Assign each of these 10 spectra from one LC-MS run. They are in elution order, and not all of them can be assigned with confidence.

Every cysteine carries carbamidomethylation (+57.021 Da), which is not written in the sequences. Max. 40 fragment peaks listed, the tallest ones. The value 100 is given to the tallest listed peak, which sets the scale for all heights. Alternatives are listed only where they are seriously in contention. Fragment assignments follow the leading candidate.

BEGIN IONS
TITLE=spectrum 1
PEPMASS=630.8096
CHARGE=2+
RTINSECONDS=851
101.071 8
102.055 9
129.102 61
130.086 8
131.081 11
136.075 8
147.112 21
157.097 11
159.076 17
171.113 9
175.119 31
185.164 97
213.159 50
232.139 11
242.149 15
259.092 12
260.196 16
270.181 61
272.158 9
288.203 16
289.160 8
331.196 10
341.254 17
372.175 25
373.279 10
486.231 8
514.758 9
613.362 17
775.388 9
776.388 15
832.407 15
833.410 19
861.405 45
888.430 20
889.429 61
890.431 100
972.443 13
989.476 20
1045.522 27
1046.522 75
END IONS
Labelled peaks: y1 at 175.119, y2 at 232.139, y8 at 861.405, y9 at 989.476, b2 at 159.076, b3 at 272.158, y9-NH3 at 972.443, y9-H2O^2+ at 486.231, a2 at 131.081, imm. Q at 101.071, imm. E at 102.055
Suggested sequence: SALQGTNDEIGR, 75%

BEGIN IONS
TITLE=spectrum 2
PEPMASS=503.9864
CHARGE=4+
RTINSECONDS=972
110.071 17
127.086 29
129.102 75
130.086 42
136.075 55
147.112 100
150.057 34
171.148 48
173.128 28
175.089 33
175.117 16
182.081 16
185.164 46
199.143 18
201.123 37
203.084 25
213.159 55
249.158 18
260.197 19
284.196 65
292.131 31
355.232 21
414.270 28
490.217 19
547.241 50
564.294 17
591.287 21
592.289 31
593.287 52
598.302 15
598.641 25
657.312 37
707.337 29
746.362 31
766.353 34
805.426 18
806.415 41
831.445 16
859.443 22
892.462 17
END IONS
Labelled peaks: y1 at 147.112, b9^2+ at 490.217, b10^2+ at 547.241, y1-NH3 at 130.086, a2 at 129.102, imm. H at 110.071, imm. Y at 136.075
Suggested sequence: VGVHHYN[Deamidated]GNNVDLGTACGK, 35%

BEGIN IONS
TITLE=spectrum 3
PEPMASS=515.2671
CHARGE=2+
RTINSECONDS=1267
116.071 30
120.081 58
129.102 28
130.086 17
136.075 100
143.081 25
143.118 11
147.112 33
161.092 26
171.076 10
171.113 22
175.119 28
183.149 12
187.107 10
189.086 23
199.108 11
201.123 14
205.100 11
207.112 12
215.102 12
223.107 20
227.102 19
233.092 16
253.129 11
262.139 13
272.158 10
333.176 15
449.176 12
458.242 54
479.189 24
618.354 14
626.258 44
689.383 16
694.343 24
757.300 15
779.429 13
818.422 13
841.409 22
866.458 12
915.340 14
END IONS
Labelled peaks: y1 at 147.112, y2 at 262.139, y3 at 333.176, y7 at 779.429, y8 at 866.458, y1-H2O at 129.102, y1-NH3 at 130.086, b2-H2O at 233.092, a2 at 223.107, imm. Y at 136.075
Suggested sequence: YSAYLVADK, 99%
Elemental formula: C48H72N10O15; Error: +1.7 ppm; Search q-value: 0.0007; Termini: one end was not made by the enzyme

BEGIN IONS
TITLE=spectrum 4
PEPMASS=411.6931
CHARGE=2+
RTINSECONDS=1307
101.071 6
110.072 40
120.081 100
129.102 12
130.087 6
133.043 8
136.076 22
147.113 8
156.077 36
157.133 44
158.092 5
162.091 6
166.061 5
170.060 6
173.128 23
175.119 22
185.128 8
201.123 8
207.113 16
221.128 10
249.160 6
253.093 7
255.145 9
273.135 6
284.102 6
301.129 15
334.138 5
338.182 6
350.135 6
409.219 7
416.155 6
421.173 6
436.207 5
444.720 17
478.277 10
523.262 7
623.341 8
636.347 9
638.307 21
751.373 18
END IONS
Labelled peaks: none
Suggested sequence: not identified

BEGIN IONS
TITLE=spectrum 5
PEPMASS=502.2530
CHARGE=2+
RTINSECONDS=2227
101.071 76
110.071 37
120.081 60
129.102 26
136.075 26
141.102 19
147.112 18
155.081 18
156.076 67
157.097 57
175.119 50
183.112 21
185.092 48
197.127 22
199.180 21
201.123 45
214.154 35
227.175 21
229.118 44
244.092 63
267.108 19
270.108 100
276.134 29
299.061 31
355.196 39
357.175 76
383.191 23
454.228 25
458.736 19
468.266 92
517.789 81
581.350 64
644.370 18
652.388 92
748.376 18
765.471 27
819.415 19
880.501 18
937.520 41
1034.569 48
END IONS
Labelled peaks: y1 at 156.076, y6 at 748.376, y7 at 819.415, y8^2+ at 458.736, b2 at 185.092, y2-NH3 at 267.108, a2 at 157.097, imm. Q at 101.071, imm. H at 110.071, imm. F at 120.081
Suggested sequence: SPAGLFFQH, 80%

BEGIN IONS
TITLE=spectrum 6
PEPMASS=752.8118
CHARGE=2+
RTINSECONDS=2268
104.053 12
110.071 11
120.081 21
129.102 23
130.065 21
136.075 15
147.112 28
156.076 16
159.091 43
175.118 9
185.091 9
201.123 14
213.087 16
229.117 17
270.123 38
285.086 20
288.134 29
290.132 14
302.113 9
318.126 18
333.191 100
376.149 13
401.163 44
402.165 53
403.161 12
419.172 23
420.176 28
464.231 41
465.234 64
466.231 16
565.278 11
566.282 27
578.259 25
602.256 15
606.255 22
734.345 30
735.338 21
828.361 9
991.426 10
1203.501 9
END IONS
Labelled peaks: y1 at 156.076, y7 at 828.361, y8 at 991.426, y10 at 1203.501, y10^2+ at 602.256, b2 at 302.113, imm. M at 104.053, imm. H at 110.071, imm. Y at 136.075, imm. W at 159.091
Suggested sequence: WDPDYMENLQGH, 80%

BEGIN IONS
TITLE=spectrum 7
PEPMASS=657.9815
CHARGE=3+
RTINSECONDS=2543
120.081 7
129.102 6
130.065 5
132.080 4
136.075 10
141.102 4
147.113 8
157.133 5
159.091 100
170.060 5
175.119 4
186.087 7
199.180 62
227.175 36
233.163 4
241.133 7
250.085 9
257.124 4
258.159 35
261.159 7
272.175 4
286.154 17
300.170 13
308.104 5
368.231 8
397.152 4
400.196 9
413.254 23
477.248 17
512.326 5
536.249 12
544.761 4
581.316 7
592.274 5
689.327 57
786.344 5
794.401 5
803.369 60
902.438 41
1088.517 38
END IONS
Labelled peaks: y1 at 175.119, y6 at 794.401, b2 at 186.087, b3 at 257.124, imm. Y at 136.075
Suggested sequence: NAAPGSTESYSLDEIVYR, 25%

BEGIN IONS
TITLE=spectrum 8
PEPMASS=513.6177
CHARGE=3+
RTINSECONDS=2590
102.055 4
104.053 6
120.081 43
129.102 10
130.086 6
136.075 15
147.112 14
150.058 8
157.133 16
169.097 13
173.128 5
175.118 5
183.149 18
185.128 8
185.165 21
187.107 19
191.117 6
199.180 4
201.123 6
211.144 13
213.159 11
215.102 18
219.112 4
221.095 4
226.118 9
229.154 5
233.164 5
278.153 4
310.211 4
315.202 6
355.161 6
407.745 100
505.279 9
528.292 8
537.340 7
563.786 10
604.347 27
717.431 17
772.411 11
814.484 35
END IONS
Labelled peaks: y1 at 147.112, y4 at 528.292, y6 at 772.411, y9^2+ at 563.786, b2 at 213.159, y1-H2O at 129.102, y1-NH3 at 130.086, a2 at 185.165, internal PQE at 355.161, imm. E at 102.055, imm. F at 120.081
Suggested sequence: VLLSPQEPFPHFK, 80%

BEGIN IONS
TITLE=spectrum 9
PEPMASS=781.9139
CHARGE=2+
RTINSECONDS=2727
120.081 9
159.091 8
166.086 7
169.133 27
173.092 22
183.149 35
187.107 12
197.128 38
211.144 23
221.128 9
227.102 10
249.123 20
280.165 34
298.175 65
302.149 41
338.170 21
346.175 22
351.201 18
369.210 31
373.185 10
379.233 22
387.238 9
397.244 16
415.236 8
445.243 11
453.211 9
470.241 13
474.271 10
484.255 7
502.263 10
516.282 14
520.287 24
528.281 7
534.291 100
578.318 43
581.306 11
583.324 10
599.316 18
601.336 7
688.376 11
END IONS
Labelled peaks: y5 at 520.287, y7 at 688.376
Suggested sequence: GEEAIVLYPAPPIGH, 40% or PEPPLMTRGLHSQV with an M+1 precursor, 10%

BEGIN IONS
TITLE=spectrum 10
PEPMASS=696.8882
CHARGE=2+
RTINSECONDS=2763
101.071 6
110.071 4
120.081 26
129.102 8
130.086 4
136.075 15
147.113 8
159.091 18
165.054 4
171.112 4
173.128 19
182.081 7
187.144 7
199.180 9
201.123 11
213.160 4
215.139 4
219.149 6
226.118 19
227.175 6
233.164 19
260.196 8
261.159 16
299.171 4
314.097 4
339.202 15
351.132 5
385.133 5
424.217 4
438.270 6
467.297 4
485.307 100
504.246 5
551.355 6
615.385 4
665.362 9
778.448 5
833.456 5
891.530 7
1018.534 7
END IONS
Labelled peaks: y1 at 147.113, y2 at 260.196, y7 at 615.385, y9 at 833.456, y11 at 1018.534, b2 at 261.159, y1-H2O at 129.102, y1-NH3 at 130.086, a2 at 233.164, internal LGQ at 299.171, imm. Q at 101.071, imm. F at 120.081
Suggested sequence: FLLGQSMGGAVALK with an M+1 precursor, 90%
Elemental formula: C63H106N16O17S; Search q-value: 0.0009

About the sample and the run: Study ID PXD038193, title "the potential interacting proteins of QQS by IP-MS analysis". This one is from Arabidopsis thaliana. Anthers at flower stages 12-15 were collected; proteins were immunoprecipitated via the FLAG or GFP tag and analysed by LC-MS/MS on an LTQ instrument. Recorded for this sample: material: anthers; time: flower stage 12-15; genotype: QQS overexpression (35S:QQS-Flag); extract: anti-FLAG immunoprecipitation. Cleaved with trypsin. Setup: LTQ, HCD.